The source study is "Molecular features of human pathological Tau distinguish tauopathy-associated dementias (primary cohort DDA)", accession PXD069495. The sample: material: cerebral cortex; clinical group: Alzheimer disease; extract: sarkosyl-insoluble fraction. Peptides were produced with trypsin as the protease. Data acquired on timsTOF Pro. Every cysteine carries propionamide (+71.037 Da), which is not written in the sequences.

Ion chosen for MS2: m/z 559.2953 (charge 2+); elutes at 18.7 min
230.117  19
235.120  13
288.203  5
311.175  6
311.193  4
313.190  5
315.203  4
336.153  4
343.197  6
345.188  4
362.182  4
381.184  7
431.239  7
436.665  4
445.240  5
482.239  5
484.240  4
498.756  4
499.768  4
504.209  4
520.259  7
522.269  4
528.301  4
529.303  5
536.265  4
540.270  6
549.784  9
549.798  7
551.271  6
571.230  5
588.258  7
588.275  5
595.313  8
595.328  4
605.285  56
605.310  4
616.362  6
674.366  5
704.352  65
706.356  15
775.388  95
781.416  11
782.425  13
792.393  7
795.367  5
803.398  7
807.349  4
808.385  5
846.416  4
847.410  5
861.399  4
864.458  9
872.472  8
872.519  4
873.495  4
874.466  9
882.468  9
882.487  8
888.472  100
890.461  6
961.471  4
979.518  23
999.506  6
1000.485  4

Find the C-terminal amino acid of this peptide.
Residue: arginine (R).

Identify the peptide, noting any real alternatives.
TQLAVCQQR - secure

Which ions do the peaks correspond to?
230.117 is b2 | 313.190 is internal-QLA | 315.203 is a3 | 343.197 is b3 | 431.239 is y3 | 588.258 is y4-NH3 | 605.285 is y4 | 704.352 is y5 | 775.388 is y6 | 888.472 is y7 | 999.506 is y8-NH3